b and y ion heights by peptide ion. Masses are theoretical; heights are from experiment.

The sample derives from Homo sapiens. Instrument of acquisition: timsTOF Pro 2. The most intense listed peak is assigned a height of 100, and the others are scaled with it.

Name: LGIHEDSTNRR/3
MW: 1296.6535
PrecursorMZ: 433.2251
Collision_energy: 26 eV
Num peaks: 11
317.175 17 y5^2
331.220 30 y2
374.688 44 y6^2
421.256 53 b4
439.210 49 y7^2
507.739 100 y8^2
564.281 33 y9^2
592.792 28 y10^2
633.343 15 y5
665.325 49 b6
748.370 12 y6

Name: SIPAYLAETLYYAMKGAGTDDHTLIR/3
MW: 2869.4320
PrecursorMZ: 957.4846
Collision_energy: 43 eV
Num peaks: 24
298.176 14 b3
514.262 48 y9^2
532.277 81 b5
578.291 25 y11^2
639.394 32 y5
707.859 50 y13^2
754.421 47 y6
824.909 56 y15^2
869.448 44 y7
906.441 34 y16^2
950.979 34 b18^2
970.495 26 y8
1001.503 28 b19^2
1013.507 100 y18^2
1078.028 57 y19^2
1098.554 25 y10
1113.547 69 y20^2
1155.575 48 y11
1170.089 50 y21^2
1251.620 15 y22^2
1287.139 49 y23^2
1335.665 24 y24^2
1414.711 12 y13
1648.811 60 y15

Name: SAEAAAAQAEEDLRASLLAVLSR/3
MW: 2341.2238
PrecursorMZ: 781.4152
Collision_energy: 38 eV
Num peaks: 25
288.119 40 b3
359.156 10 b4
430.193 100 b5
474.303 8 y4
501.230 64 b6
545.341 26 y5
572.267 38 b7
599.885 60 y11^2
657.399 26 y12^2
658.425 21 y6
700.326 45 b8
721.920 32 y13^2
771.363 52 b9
786.441 20 y14^2
821.960 94 y15^2
858.541 8 y8
885.989 41 y16^2
921.508 52 y17^2
957.026 47 y18^2
984.505 8 b20^2
992.545 46 y19^2
1028.063 42 y20^2
1029.448 9 b11
1092.585 22 y21^2
1198.763 21 y11

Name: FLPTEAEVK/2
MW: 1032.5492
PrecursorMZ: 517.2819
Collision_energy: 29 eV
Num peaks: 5
375.224 100 y3
446.261 26 y4
575.304 28 y5
676.351 44 y6
773.404 44 y7

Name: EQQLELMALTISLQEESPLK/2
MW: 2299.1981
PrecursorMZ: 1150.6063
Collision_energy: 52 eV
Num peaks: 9
499.251 77 b4
872.418 20 b7
943.455 56 b8
1030.542 17 y9
1056.539 100 b9
1244.673 62 y11
1357.757 35 y12
1428.794 30 y13
1559.835 15 y14